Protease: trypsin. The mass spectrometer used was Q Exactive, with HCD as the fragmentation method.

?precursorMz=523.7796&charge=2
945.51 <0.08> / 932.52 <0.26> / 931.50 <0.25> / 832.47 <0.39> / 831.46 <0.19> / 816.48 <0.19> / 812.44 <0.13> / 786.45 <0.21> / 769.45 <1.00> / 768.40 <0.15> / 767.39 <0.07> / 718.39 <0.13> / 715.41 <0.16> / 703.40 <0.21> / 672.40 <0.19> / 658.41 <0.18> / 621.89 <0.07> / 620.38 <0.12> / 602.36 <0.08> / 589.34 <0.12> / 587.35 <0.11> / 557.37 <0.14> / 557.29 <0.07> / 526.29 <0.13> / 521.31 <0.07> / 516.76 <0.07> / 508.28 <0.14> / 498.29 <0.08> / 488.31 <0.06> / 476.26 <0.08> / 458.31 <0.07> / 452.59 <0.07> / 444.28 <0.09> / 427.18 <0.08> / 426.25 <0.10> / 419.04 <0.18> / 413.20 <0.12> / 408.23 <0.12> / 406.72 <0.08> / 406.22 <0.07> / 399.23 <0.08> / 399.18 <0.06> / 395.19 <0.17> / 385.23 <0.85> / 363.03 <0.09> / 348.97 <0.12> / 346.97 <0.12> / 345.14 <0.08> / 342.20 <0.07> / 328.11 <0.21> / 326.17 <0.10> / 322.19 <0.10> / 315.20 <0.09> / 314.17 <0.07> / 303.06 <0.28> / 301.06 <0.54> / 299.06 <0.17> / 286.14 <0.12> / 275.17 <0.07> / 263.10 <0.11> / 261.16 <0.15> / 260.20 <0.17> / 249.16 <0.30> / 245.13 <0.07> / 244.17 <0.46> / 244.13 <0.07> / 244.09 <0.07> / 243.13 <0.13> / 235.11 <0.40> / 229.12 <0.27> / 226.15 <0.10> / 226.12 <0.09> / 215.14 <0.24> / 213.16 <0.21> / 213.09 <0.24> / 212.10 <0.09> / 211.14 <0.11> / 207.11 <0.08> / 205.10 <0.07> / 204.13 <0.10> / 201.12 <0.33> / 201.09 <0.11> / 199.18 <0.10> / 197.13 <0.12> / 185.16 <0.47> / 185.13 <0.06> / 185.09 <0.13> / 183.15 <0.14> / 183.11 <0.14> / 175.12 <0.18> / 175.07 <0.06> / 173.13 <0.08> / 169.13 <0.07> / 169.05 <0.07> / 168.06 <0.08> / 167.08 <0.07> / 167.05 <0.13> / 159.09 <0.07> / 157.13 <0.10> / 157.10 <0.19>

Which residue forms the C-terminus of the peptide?
K (lysine).

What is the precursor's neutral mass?
From (m/z − 1.00728) × 2 we get 1045.545 Da.

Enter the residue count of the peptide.
Residues: 10.

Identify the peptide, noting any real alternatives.
GGYPDLSLPK
Probability: 0.99

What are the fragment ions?
769.45 is y7, 385.23 is y7(2+), 244.17 is y2, 932.52 is y8, 672.40 is y6, 557.37 is y5, 226.15 is y2-H2O, 444.28 is y4